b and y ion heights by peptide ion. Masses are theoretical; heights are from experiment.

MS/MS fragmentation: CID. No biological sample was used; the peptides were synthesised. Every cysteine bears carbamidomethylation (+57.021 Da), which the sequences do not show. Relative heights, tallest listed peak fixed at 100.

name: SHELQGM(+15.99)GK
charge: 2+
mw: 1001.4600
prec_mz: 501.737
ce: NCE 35
mass_to_charge: [147.113, 204.134, 225.098, 234.116, 298.145, 325.171, 351.170, 354.141, 400.174, 408.191, 458.221, 467.225, 536.250, 595.283, 649.334, 652.305, 778.376, 799.340, 856.362]
y: [1, 4, 65, 1, 1, 1, 2, 34, 18, 21, 28, 16, 13, 14, 43, 3, 100, 7, 6]
annotation: ["y1+", "y2+", "b2+", "b4++", "b5++", "y6++", "y3+", "b3+", "b7++", "y4+", "y8++", "b4+", "y5+", "b5+", "y6+", "b6+", "y7+", "b7+", "b8+"]

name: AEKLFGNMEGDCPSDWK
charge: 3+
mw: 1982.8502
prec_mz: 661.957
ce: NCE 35
mass_to_charge: [201.087, 268.129, 295.171, 316.656, 329.182, 333.192, 380.703, 396.671, 442.266, 446.223, 448.219, 454.184, 482.695, 510.745, 535.251, 539.255, 547.216, 589.334, 596.769, 612.737, 632.304, 646.356, 669.758, 676.784, 698.269, 725.310, 760.399, 768.827, 771.803, 792.334, 826.340, 828.345, 891.439, 892.393, 907.361, 919.380, 956.914, 964.383, 1020.482, 1077.503, 1093.426, 1192.530, 1224.466, 1338.509, 1352.561]
y: [3, 1, 1, 8, 5, 39, 2, 17, 16, 10, 8, 5, 21, 24, 6, 20, 14, 48, 29, 31, 78, 10, 3, 24, 22, 5, 20, 5, 18, 35, 100, 23, 18, 43, 19, 26, 1, 96, 18, 15, 23, 6, 4, 1, 4]
annotation: ["b2+", "y4++", "b5++", "y5++", "b3+", "y2+", "b7++", "y6++", "b4+", "b8++", "y3+", "y7++", "y8++", "b9++", "y4+", "b10++", "y9++", "b5+", "b11++", "y10++", "y5+", "b6+", "y11++", "b12++", "y12++", "b13++", "b7+", "b14++", "y13++", "y6+", "b15++", "y14++", "b8+", "y15++", "y7+", "b16++", "y16++", "y8+", "b9+", "b10+", "y9+", "b11+", "y10+", "y11+", "b12+"]

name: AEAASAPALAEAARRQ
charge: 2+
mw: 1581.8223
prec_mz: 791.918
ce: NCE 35
mass_to_charge: [272.124, 303.178, 343.161, 430.193, 457.762, 459.279, 493.281, 501.230, 530.316, 541.807, 577.325, 601.353, 620.841, 640.833, 656.360, 669.320, 691.879, 718.884, 730.395, 756.400, 782.404, 801.433, 853.441, 914.517, 982.484, 985.554, 1053.521, 1082.607, 1124.558, 1153.644, 1240.676, 1280.659, 1311.713, 1382.750, 1436.760]
y: [3, 2, 2, 1, 1, 1, 2, 3, 1, 10, 7, 13, 4, 1, 8, 5, 100, 24, 2, 3, 9, 1, 1, 2, 1, 1, 1, 7, 1, 1, 1, 3, 1, 1, 1]
annotation: ["b3+", "y2+", "b4+", "b5+", "y8++", "y3+", "y9++", "b6+", "y4+", "y10++", "y11++", "y5+", "y12++", "b14++", "y13++", "b8+", "y14++", "b15++", "y6+", "y15++", "b9+", "y7+", "b10+", "y8+", "b11+", "y9+", "b12+", "y10+", "b13+", "y11+", "y12+", "b14+", "y13+", "y14+", "b15+"]

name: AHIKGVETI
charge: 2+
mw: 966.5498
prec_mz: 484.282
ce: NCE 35
mass_to_charge: [209.103, 233.150, 254.156, 322.187, 362.192, 368.211, 380.234, 418.735, 448.764, 450.282, 461.261, 507.304, 518.282, 606.372, 646.377, 735.415, 759.461, 836.462, 896.520]
y: [78, 35, 1, 41, 6, 7, 1, 100, 51, 6, 26, 2, 4, 29, 39, 61, 96, 29, 1]
annotation: ["b2+", "y2+", "b5++", "b3+", "y3+", "b7++", "y7++", "b8++", "y8++", "b4+", "y4+", "b5+", "y5+", "b6+", "y6+", "b7+", "y7+", "b8+", "y8+"]

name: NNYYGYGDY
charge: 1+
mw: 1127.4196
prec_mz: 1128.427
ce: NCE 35
mass_to_charge: [354.130, 392.156, 517.193, 555.220, 574.214, 612.241, 737.278, 775.305, 832.326, 900.341, 947.353, 1014.384]
y: [1, 33, 8, 28, 21, 16, 100, 52, 11, 51, 71, 7]
annotation: ["y3+", "b3+", "y4+", "b4+", "y5+", "b5+", "y6+", "b6+", "b7+", "y7+", "b8+", "y8+"]

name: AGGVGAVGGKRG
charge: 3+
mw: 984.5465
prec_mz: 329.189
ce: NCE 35
mass_to_charge: [129.066, 186.087, 232.140, 237.643, 285.156, 287.177, 342.177, 351.206, 360.235, 400.741, 413.214, 417.257, 429.251, 457.762, 474.278, 569.304, 573.347, 626.326]
y: [12, 3, 1, 1, 8, 1, 1, 53, 1, 12, 1, 1, 100, 71, 1, 1, 1, 1]
annotation: ["b2+", "b3+", "y2+", "y5++", "b4+", "y6++", "b5+", "y8++", "y3+", "y9++", "b6+", "y4+", "y10++", "y11++", "y5+", "b8+", "y6+", "b9+"]

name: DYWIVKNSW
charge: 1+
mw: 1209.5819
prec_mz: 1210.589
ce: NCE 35
mass_to_charge: [406.172, 465.177, 534.267, 578.261, 633.336, 677.329, 746.420, 805.424, 919.467, 932.499, 1006.499, 1095.562]
y: [3, 90, 67, 100, 55, 78, 21, 6, 90, 28, 82, 58]
annotation: ["y3+", "b3+", "y4+", "b4+", "y5+", "b5+", "y6+", "b6+", "b7+", "y7+", "b8+", "y8+"]

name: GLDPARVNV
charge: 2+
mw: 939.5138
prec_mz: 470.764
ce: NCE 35
mass_to_charge: [171.113, 232.129, 244.153, 286.140, 305.669, 328.198, 331.198, 355.203, 383.193, 385.711, 412.225, 442.253, 454.230, 487.299, 558.336, 610.331, 655.389, 709.399, 770.416, 823.442]
y: [24, 6, 1, 54, 1, 63, 6, 1, 2, 71, 32, 1, 2, 3, 3, 10, 100, 12, 51, 6]
annotation: ["b2+", "y2+", "y4++", "b3+", "b6++", "y6++", "y3+", "b7++", "b4+", "y7++", "b8++", "y8++", "b5+", "y4+", "y5+", "b6+", "y6+", "b7+", "y7+", "b8+"]

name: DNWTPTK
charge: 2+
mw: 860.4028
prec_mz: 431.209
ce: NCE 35
mass_to_charge: [147.113, 230.077, 248.160, 316.674, 345.213, 373.695, 416.156, 446.261, 517.204, 614.257, 632.340, 715.305, 746.383]
y: [6, 39, 8, 4, 58, 6, 20, 59, 20, 4, 100, 4, 1]
annotation: ["y1+", "b2+", "y2+", "y5++", "y3+", "y6++", "b3+", "y4+", "b4+", "b5+", "y5+", "b6+", "y6+"]

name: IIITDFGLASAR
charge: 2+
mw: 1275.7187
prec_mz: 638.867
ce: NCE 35
mass_to_charge: [227.175, 246.156, 333.188, 340.259, 361.203, 404.225, 441.307, 469.241, 517.309, 525.783, 556.334, 574.331, 582.325, 703.403, 721.399, 760.424, 836.426, 873.508, 937.474, 944.545, 1031.577, 1050.558, 1102.614, 1163.642]
y: [23, 8, 17, 10, 1, 23, 7, 1, 11, 41, 17, 31, 4, 16, 33, 8, 31, 15, 65, 17, 12, 100, 7, 1]
annotation: ["b2+", "y2+", "y3+", "b3+", "y7++", "y4+", "b4+", "y9++", "y5+", "y10++", "b5+", "y6+", "y11++", "b6+", "y7+", "b7+", "y8+", "b8+", "y9+", "b9+", "b10+", "y10+", "b11+", "y11+"]

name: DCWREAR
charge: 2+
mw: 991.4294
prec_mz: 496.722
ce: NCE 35
mass_to_charge: [175.119, 246.156, 266.154, 276.065, 309.626, 359.193, 374.148, 375.199, 409.666, 439.208, 462.144, 531.300, 618.245, 717.379, 747.288, 818.325, 877.410]
y: [5, 28, 1, 3, 1, 3, 1, 2, 2, 100, 3, 1, 2, 1, 30, 4, 1]
annotation: ["y1+", "y2+", "y4++", "b2+", "b4++", "y5++", "b5++", "y3+", "b6++", "y6++", "b3+", "y4+", "b4+", "y5+", "b5+", "b6+", "y6+"]